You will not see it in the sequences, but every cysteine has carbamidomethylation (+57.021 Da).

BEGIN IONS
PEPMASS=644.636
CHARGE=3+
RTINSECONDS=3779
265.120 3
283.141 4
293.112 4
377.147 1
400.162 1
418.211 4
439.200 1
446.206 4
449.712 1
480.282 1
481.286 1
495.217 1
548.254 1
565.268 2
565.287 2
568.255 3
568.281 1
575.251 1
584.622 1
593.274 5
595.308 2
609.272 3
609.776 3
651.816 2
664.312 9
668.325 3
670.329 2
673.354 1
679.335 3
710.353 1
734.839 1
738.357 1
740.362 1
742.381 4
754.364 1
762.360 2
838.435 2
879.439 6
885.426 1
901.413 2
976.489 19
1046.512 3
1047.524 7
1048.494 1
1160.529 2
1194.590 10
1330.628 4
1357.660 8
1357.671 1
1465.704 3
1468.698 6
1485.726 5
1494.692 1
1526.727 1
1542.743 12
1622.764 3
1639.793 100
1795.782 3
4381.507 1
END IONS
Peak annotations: 265.120 -> a2 | 283.141 -> int. PGQ | 293.112 -> b2 | 400.162 -> int. HFD | 439.200 -> int. QYF | 446.206 -> int. PGQY | 480.282 -> y4 | 575.251 -> b5 | 593.274 -> int. PGQYF | 595.308 -> y5 | 664.312 -> int. PGQYFA | 670.329 -> y11-H2O^2+ | 679.335 -> y11^2+ | 742.381 -> y6 | 879.439 -> y7 | 976.489 -> y8 | 1047.524 -> y9 | 1194.590 -> y10 | 1357.660 -> y11 | 1468.698 -> y12-NH3 | 1485.726 -> y12 | 1542.743 -> y13 | 1622.764 -> y14-NH3 | 1639.793 -> y14
ID: YEPGQYFAPHFDGIYK
Match probability: 0.99
Could also be: none
Chemical formula: C94H122N20O25
Cleavages seen: 11 of 15
Observed mass: 1930.886 Da
Order not shown by the fragments: Y1-E2, G13-K16

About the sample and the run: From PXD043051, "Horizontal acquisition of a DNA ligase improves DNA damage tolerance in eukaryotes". The sample was taken from Adineta vaga. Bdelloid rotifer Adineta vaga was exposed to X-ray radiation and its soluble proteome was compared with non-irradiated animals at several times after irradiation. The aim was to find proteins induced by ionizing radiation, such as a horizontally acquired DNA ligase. Recorded for this sample: material: whole animal soluble protein extract. Peptides were produced with trypsin as the protease. Acquisition was done on timsTOF Pro.